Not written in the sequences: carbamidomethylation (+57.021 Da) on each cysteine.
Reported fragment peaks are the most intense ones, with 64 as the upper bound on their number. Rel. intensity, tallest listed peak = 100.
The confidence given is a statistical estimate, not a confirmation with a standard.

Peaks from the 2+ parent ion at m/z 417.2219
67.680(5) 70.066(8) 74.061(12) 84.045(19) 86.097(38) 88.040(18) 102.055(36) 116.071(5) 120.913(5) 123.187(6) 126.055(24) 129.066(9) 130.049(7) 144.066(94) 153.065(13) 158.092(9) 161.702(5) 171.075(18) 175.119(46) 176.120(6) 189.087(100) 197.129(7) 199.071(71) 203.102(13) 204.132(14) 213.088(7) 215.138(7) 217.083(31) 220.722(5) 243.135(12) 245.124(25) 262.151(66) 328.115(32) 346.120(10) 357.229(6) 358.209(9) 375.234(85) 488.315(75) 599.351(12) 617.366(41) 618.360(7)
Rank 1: DTELLSR
Confidence: high, 99%
Could also be: none close
Chemical formula: C34H60N10O14; Matched intensity: 75%; Bonds covered: 5 of 6; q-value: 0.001; Source protein: Small ribosomal subunit protein bS18 (rpsR, P66472); Measured neutral mass: 832.429 Da
Peak assignments:
T immonium 74.06
E-H2O immonium 84.05
L/I immonium 86.10
a(1) 88.04
E immonium 102.06
y(1)-NH3 158.09
y(1) 175.12
a(2) 189.09
b(2)-H2O 199.07
internal EL-CO 215.14
b(2) 217.08
internal EL 243.14
y(2)-NH3 245.12
y(2) 262.15
b(3)-H2O 328.12
b(3) 346.12
y(3)-H2O 357.23
y(3)-NH3 358.21
y(3) 375.23
y(4) 488.32
y(5)-H2O 599.35
y(5) 617.37

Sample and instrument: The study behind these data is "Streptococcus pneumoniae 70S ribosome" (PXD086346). The material is from Streptococcus pneumoniae TIGR4. Purified 70S ribosomes were lysed in LDS buffer with nuclease. 20 µg of protein was run partway into a 10% Bis-Tris gel and Coomassie stained. Each lane was cut into three slices and digested with trypsin. LC-MS/MS on a Q Exactive HF. The peptides result from digestion with trypsin. Acquisition instrument: Q Exactive HF.